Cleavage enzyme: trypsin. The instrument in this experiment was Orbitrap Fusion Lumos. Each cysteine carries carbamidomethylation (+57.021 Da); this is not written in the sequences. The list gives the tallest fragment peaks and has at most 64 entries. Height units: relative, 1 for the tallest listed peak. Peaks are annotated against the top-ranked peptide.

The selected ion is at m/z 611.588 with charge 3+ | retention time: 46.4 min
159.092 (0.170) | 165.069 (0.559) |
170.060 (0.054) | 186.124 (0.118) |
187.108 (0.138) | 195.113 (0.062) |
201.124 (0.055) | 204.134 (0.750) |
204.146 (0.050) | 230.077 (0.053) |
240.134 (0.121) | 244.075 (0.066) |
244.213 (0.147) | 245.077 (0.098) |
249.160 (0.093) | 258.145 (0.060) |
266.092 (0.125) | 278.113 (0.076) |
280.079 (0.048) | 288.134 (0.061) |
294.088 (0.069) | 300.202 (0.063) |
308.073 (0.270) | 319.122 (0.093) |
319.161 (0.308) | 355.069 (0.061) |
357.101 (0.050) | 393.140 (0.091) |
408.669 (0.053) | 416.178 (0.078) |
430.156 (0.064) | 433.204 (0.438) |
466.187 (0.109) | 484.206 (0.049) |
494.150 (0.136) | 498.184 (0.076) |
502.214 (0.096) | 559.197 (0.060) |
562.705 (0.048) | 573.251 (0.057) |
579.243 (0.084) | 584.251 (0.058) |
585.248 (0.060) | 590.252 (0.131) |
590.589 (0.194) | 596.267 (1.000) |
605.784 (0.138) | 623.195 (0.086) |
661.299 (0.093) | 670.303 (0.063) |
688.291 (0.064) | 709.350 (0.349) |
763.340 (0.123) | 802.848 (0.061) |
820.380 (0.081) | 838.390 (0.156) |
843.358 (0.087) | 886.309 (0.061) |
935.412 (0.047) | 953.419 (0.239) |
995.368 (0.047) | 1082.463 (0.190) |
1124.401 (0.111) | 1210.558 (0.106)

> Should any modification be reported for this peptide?
Yes, the peptide carries oxidation on M1.

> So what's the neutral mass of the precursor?
Take the m/z, subtract 1.00728, multiply what remains by 3, and you get 1831.742 Da.

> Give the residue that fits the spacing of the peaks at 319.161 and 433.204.
Here the gap is 114.043, a match for asparagine (N) with its residue mass of 114.043.

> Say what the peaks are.
204.134 (y2) | 319.161 (y3) | 433.204 (y4) | 596.267 (y5) | 709.350 (y6) | 838.390 (y7) | 953.419 (y8) | 1082.463 (y9) | 1210.558 (y10) | 605.784 (y10++) | 670.303 (y11++) | 763.340 (y12++) | 843.358 (y13++) | 308.073 (b2) | 494.150 (b3) | 623.195 (b4) | 995.368 (b7) | 498.184 (b7++) | 1124.401 (b8) | 562.705 (b8++) | 186.124 (y2-H2O) | 187.108 (y2-NH3) | 416.178 (y4-NH3) | 579.243 (y5-NH3) | 820.380 (y7-H2O) | 935.412 (y8-H2O) | 661.299 (y11-H2O++) | 244.075 (b2-CH4SO) | 430.156 (b3-CH4SO) | 559.197 (b4-CH4SO) | 280.079 (a2) | 590.252 (precursor-CH4SO+++) | 230.077 (int(ND)) | 240.134 (int(EK-H2O)) | 245.077 (int(ED)) | 258.145 (int(EK)) | 278.113 (int(YN)) | 393.140 (int(YND)) | 502.214 (int(EKED)) | 159.092 (imm(W)) | 590.589 (precursor-CH4SO+++ isotope)

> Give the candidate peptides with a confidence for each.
{"M(+15.99)CWEKEDELYNDGK": "very strong, 99%"}

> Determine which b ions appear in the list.
b2, b3, b4, b7 and b8.

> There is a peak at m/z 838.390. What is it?
The ion y7 gives the peak at m/z 838.390; it corresponds to the last 7 residues (ELYNDGK), charge 1+.

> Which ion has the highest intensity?
m/z 596.267 is y5: the last 5 residues (YNDGK), charge 1+.